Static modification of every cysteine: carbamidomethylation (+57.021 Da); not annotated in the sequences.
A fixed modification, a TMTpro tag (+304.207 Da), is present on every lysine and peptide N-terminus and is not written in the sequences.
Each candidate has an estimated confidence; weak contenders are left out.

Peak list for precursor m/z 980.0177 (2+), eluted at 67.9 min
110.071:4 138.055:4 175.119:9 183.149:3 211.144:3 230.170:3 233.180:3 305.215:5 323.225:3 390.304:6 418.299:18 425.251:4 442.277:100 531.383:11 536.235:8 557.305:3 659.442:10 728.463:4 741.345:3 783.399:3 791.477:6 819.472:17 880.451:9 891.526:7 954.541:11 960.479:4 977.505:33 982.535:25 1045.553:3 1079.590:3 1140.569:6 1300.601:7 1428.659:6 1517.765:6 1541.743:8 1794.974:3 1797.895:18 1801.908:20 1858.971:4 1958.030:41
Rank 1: LLQCYPPPEDPAVR (prob. 0.99)
PTMs: only the fixed ones; Explained intensity: 72%; Cleavages seen: 10 of 13; Observed mass: 1958.021 Da; Stretches of unproven order: P8-E9, P11-V13
Fragment annotation: 175.119: y1, 305.215: tag ion, 390.304: a1, 418.299: b1, 425.251: y4-NH3, 442.277: y4, 531.383: b2, 536.235: internal PPPED, 557.305: y5, 659.442: b3, 783.399: y7, 791.477: a4, 819.472: b4, 880.451: y8, 954.541: a5, 960.479: y9-NH3, 977.505: y9, 982.535: b5, 1079.590: b6, 1140.569: y10, 1300.601: y11, 1428.659: y12, 1517.765: b10, 1541.743: y13

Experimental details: The sample material stems from Rattus norvegicus. Conditions of this sample: material: hippocampus; time: aged (70 weeks old at start); tmt mix: ethanol gavage and water gavage rats; fraction: 3. Peptides were produced with trypsin as the protease. Measured on Q Exactive HF.